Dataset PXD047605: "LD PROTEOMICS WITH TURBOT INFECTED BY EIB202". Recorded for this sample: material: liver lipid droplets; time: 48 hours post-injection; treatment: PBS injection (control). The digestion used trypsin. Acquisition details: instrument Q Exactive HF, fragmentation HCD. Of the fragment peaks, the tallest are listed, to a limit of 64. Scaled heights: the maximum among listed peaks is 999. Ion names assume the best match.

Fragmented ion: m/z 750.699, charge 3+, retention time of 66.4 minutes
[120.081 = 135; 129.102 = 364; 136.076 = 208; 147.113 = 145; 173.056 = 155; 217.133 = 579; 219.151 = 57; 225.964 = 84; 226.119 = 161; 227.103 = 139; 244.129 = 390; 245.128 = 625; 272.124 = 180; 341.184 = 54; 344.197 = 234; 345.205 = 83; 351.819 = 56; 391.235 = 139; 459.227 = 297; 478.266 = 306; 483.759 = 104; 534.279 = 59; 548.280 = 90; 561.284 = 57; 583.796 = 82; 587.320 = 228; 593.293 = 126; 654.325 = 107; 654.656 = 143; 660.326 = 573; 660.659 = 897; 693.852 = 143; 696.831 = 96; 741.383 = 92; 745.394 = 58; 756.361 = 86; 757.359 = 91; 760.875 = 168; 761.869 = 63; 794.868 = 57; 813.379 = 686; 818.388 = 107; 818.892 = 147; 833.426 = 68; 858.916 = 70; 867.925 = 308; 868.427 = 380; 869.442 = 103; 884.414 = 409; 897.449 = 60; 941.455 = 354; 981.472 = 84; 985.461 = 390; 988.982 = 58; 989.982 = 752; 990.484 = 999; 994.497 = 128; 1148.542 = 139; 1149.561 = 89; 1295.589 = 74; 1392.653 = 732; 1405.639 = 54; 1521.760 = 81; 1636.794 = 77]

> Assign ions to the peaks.
120.081 = immonium F, 129.102 = y1-H2O, 136.076 = immonium Y, 147.113 = y1, 173.056 = b2, 217.133 = int(PF-CO), 244.129 = a3, 245.128 = int(PF), 272.124 = b3, 341.184 = int(DKP), 344.197 = int(VPF), 391.235 = y3, 459.227 = int(PFVD), 478.266 = y4, 587.320 = int(PFVDK), 593.293 = y5, 660.326 = y17^3, 660.659 = y17^3 M+1, 696.831 = y12^2, 756.361 = y6, 760.875 = y13^2, 813.379 = y7, 818.388 = y14^2, 818.892 = y14^2 M+1, 858.916 = y15-H2O^2, 867.925 = y15^2, 868.427 = y15^2 M+1, 884.414 = y8, 941.455 = y16^2, 981.472 = y17-NH3^2, 985.461 = y9, 989.982 = y17^2, 990.484 = y17^2 M+1, 1295.589 = y11, 1392.653 = y12

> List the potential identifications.
DGVPFVDKPFYTAGYDSPFK [near certain]